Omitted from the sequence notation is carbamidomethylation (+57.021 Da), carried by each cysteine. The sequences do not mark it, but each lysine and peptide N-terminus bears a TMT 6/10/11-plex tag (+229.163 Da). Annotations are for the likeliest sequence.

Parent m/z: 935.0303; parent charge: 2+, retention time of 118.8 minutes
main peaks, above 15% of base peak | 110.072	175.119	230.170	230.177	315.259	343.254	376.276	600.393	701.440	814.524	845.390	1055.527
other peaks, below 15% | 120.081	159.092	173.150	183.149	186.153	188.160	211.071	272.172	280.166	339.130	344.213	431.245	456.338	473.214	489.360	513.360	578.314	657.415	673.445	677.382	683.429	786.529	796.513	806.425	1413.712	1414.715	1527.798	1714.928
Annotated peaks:
* 120.081 = Imm-F
* 230.170 = whole tag
* 344.213 = b1
* 376.276 = y1
* 431.245 = b2
* 489.360 = y2
* 578.314 = b3
* 677.382 = b4
* 806.425 = b5
Potential peptides:
#1 NSFVEASMSVVLK 90%
Molecular formula: C78[13C]8H143N17[15N]2O24S; Calculated monoisotopic mass: 1868.0483 Da; Precursor mass error: -1.2 ppm; Cleavages seen: 7 of 12; Measured neutral mass: 1868.046 Da

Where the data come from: The sample material stems from Homo sapiens. Sample conditions: run type: fraction series; material: cells; fraction: 7. The peptides come from proteins digested with trypsin. Instrument: Q Exactive HF (fragmentation by HCD).